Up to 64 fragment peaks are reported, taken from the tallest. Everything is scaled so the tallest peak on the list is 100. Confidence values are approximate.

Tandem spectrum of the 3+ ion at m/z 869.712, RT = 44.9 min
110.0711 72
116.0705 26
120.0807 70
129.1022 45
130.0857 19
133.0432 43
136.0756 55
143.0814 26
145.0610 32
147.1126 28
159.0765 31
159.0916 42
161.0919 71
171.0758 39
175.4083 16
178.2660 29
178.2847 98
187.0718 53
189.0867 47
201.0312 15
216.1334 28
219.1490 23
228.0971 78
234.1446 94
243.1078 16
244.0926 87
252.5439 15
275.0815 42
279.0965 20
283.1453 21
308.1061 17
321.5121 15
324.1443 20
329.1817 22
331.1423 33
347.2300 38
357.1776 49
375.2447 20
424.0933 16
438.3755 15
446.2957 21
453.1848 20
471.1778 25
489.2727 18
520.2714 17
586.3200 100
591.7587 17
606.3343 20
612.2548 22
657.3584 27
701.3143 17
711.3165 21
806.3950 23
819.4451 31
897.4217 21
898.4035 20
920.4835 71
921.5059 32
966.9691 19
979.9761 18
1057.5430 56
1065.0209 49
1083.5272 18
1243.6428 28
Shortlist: {"TSGEGGC[+57.0215]FYEFEWHTAAAC[+57.0215]VLSK": 0.99}
Explained intensity: 64%
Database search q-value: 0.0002
From protein: Cation-independent mannose-6-phosphate receptor (IGF2R, P11717)
Position in protein: 599-621
Neutral mass: 2606.114 Da
Order not fixed by the main ion series: T1-S2, G3-E12
Marked peaks: 110.0711 -> immonium H | 120.0807 -> immonium F | 129.1022 -> y1-H2O | 130.0857 -> y1-NH3 | 133.0432 -> immonium C(cam) | 136.0756 -> immonium Y | 143.0814 -> internal AA | 145.0610 -> internal SG | 147.1126 -> y1 | 159.0765 -> internal GE-CO | 159.0916 -> immonium W | 161.0919 -> a2 | 171.0758 -> b2-H2O | 187.0718 -> internal GE | 189.0867 -> b2 | 216.1334 -> y2-H2O | 228.0971 -> b3-H2O | 234.1446 -> y2 | 244.0926 -> internal GEG | 275.0815 -> internal GGC[+57.0215] | 308.1061 -> internal C[+57.0215]F | 324.1443 -> internal WH | 331.1423 -> internal AC[+57.0215]V | 347.2300 -> y3 | 446.2957 -> y4 | 453.1848 -> internal EWH | 471.1778 -> b6-H2O | 520.2714 -> y10-H2O++ | 606.3343 -> y5 | 819.4451 -> y8 | 897.4217 -> y15-H2O++ | 920.4835 -> y9 | 1057.5430 -> y10 | 1243.6428 -> y11

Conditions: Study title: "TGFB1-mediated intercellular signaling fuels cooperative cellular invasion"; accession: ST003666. Origin (species): Homo sapiens. The sample: material: conditioned medium; strain: leader subpopulation. Cleaved with trypsin. How were the spectra acquired? On Thermo Orbitrap Fusion Lumos Tribrid, using HCD.